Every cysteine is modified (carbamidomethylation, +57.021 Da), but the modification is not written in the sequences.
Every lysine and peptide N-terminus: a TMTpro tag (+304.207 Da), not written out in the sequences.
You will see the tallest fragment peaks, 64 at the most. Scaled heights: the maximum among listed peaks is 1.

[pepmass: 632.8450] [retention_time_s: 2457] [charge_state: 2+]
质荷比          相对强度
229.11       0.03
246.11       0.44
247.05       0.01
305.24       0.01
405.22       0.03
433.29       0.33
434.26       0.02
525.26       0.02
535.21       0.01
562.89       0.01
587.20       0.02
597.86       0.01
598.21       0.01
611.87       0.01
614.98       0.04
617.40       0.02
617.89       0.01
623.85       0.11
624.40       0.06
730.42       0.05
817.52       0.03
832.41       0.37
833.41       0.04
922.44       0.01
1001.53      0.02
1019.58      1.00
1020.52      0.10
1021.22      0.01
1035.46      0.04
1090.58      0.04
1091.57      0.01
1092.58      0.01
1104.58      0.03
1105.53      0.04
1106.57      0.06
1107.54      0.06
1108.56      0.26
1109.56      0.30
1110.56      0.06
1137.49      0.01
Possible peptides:
- QPSLSSDAR (confident)
Chemical formula: C46[13C]7H90N14[15N]2O19
Calculated mass: 1263.6744 Da
Backbone bonds with an ion: 6 of 8
From protein: Uncharacterized protein (KY5_7900c, A0A291QMY5)
Position in protein: 163-171
Taxon: Streptomyces formicae
Annotation: 229.11 [y(2)-17], 246.11 [y(2)], 405.22 [a(1)], 433.29 [b(1)], 434.26 [b(1) iso1], 617.40 [b(3)], 623.85 [prec-18^2+], 730.42 [b(4)], 817.52 [b(5)], 832.41 [y(8)], 833.41 [y(8) iso1], 1001.53 [b(7)-18], 1019.58 [b(7)], 1020.52 [b(7) iso1], 1090.58 [b(8)], 1091.57 [b(8) iso1]

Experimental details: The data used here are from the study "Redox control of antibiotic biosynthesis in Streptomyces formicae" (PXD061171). Source species: Streptomyces formicae. The sample: material: whole-cell biomass; medium: SFM agar; time: 5 days growth. Proteolysis: trypsin. Instrument = Orbitrap Eclipse; fragmentation = CID. MS2 resolution: low (0.5 m/z tolerance).